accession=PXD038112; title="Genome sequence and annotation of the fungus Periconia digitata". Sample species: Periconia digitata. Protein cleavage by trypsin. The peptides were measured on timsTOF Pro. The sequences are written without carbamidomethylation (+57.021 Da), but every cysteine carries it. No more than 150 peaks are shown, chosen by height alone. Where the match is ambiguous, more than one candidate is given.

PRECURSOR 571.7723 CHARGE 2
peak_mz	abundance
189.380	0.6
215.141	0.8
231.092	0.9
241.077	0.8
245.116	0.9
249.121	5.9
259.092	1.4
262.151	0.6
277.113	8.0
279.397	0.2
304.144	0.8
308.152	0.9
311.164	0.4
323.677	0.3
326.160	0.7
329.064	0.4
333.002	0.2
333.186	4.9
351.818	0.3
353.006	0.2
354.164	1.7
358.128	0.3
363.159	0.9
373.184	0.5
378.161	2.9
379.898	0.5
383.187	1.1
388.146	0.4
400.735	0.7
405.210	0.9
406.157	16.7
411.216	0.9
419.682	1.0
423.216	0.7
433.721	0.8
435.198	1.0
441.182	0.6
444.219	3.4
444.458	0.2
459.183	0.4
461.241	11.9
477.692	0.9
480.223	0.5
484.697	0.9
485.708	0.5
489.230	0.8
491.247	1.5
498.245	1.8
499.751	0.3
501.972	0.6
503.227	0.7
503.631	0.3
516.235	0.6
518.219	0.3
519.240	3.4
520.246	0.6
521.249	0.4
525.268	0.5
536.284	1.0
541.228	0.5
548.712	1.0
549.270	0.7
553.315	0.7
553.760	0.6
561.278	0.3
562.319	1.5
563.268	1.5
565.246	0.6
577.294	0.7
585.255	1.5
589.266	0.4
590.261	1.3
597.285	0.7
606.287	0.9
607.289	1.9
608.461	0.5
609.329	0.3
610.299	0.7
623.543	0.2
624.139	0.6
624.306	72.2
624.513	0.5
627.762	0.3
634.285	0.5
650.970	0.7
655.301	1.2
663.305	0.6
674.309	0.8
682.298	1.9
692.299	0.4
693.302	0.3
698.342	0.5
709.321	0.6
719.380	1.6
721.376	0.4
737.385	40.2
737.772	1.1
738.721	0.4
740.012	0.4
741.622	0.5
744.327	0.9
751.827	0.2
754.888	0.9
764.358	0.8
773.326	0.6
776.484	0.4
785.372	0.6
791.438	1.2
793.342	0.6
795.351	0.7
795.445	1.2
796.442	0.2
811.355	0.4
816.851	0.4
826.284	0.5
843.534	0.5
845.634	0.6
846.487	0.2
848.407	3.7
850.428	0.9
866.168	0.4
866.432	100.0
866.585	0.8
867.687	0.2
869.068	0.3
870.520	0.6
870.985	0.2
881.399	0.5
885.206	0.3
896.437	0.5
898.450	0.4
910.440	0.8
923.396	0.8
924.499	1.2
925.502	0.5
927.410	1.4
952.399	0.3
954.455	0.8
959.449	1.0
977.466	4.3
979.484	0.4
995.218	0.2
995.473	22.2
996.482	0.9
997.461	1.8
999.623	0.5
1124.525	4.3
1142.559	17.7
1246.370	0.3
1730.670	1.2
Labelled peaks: 249.12 -> a2; 259.09 -> internal-EE; 262.15 -> y2; 277.11 -> b2; 304.14 -> y5-NH3++; 333.19 -> y3; 378.16 -> a3; 388.15 -> b3-H2O; 405.21 -> internal-IYQ; 406.16 -> b3; 433.72 -> y7++; 444.22 -> y4-NH3; 461.24 -> y4; 489.23 -> y8-H2O++; 491.25 -> a4; 498.25 -> y8++; 519.24 -> b4; 520.25 -> b4 isotope; 563.27 -> precursor-NH3++; 606.29 -> y5-H2O; 607.29 -> y5-NH3; 624.31 -> y5; 682.30 -> b5; 719.38 -> y6-H2O; 737.39 -> y6; 793.34 -> b6-NH3; 848.41 -> y7-H2O; 866.43 -> y7; 881.40 -> b7; 977.47 -> y8-H2O; 995.47 -> y8; 996.48 -> y8 isotope
Best candidate: FEEIYQASR
Match confidence: 0.99
Modifications: none
Chemical formula: C51H75N13O17
Cleavages seen: 7 of 8
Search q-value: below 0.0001
Protein match: Coatomer subunit alpha (PDIGIT_LOCUS8396, A0A9W4XRX3)
Location: 952-960
Neutral mass: 1141.530 Da